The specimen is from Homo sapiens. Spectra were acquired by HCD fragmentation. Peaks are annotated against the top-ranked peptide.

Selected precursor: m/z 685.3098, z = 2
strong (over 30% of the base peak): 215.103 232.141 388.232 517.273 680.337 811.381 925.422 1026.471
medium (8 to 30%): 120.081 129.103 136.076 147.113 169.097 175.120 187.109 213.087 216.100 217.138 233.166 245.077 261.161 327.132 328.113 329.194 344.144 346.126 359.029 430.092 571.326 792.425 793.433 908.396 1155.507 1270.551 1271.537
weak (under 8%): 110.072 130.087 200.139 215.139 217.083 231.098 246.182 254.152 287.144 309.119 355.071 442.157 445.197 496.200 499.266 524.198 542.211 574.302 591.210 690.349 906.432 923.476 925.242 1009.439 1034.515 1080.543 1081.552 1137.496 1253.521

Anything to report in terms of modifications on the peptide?
No, nothing to report.

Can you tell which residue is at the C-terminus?
The residue is arginine (R).

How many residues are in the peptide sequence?
Residues: 12.

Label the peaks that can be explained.
m/z 175.120: y1 +R
m/z 232.141: y2 +G
m/z 388.232: y4 +GV
m/z 517.273: y5 +E
m/z 680.337: y6 +Y
m/z 811.381: y7 +M
m/z 925.422: y8 +N
m/z 1026.471: y9 +T
m/z 1155.507: y10 +E
m/z 1270.551: y11 +D
m/z 215.103: b2 +VD
m/z 344.144: b3 +E
m/z 445.197: b4 +T
m/z 499.266: y5-H2O
m/z 908.396: y8-NH3
m/z 1009.439: y9-NH3
m/z 1137.496: y10-H2O
m/z 1253.521: y11-NH3
m/z 542.211: b5-NH3
m/z 187.109: a2
m/z 213.087: int(ET-H2O)
m/z 216.100: int(TN)
m/z 217.083: int(DE-CO)
m/z 231.098: int(ET)
m/z 245.077: int(DE)
m/z 328.113: int(DET-H2O)
m/z 346.126: int(DET)
m/z 136.076: imm(Y)

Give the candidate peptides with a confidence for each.
VDETNMYEGVGR [0.99]

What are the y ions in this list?
y1, y2, y4, y5, y6, y7, y8, y9, y10 and y11.

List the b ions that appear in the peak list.
b2, b3 and b4.

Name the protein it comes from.
Prefoldin subunit 1 (PFDN1, O60925), residues 55 to 66.

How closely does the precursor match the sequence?
The theoretical m/z is 685.3063, which gives an error of +5.2 ppm.